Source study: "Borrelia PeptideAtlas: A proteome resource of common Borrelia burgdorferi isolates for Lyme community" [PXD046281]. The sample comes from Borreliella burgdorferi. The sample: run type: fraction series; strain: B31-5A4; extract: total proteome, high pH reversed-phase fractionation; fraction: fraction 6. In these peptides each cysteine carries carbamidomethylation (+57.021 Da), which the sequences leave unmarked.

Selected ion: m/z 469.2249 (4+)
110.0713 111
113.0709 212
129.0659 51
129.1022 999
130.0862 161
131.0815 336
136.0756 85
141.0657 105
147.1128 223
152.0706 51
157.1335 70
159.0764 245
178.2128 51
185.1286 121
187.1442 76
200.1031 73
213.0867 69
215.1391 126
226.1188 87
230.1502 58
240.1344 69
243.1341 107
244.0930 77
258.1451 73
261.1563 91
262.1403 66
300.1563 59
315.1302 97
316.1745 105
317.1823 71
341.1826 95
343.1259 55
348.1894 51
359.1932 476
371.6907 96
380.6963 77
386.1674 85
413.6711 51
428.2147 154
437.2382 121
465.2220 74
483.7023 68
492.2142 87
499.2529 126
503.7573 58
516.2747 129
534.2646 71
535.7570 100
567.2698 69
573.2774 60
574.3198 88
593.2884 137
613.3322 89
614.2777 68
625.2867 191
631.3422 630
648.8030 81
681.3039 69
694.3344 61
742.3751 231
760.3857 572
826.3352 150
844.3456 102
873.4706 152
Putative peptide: unassigned